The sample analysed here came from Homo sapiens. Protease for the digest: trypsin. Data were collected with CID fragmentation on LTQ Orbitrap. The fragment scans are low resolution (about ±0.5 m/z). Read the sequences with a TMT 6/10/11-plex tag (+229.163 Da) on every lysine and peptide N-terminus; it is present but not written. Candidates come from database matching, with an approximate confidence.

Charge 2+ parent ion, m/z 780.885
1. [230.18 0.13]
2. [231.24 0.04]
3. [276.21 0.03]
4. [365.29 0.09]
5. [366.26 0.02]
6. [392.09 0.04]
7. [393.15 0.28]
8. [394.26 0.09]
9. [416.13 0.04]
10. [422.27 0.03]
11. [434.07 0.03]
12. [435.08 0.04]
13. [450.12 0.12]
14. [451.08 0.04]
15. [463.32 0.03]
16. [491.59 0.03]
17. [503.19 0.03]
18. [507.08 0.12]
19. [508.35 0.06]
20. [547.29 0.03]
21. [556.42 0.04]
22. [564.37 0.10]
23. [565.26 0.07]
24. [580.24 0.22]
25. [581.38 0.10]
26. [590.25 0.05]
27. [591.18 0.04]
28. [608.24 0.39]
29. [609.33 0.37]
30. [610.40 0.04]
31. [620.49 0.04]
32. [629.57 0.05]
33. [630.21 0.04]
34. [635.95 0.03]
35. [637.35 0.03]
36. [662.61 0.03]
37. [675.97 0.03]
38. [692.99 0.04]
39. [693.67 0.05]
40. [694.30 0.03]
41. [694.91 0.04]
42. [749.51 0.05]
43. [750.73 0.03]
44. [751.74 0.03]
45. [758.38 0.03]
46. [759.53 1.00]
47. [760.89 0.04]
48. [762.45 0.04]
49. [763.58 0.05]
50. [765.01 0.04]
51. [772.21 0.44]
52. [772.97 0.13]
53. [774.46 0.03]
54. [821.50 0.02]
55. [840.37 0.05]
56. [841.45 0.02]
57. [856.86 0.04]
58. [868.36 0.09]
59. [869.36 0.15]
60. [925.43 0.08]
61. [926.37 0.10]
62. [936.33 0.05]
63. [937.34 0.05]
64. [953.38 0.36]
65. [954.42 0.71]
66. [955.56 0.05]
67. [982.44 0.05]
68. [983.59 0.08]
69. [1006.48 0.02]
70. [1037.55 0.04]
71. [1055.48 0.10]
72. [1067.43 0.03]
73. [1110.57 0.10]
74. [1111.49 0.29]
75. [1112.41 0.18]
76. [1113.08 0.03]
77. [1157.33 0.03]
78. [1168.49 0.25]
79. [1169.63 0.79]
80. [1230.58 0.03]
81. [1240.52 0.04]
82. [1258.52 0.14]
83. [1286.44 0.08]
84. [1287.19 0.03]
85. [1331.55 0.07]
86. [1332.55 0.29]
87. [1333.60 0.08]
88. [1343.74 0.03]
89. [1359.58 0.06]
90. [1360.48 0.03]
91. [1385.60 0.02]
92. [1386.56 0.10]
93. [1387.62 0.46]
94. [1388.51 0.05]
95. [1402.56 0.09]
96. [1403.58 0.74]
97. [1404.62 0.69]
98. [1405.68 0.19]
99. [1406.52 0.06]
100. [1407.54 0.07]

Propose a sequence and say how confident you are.
YGGTPYGGQFER
Assignment confidence: secure, 99%

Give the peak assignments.
365.29,a1
393.15,b1
394.26,b1 13C
422.27,a2
450.12,b2
507.08,b3
580.24,a4
590.25,b4-H2O
608.24,b4
772.21,precursor-H2O²⁺
840.37,a6
868.36,b6
925.43,b7
936.33,y8-NH3
953.38,y8
954.42,a8
982.44,b8
1110.57,b9
1111.49,y10
1112.41,y10 13C
1168.49,y11
1240.52,b10-NH3
1386.56,b11

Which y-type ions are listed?
y8, y10 and y11.

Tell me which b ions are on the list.
b1, b2, b3, b4, b6, b7, b8, b9 and b11.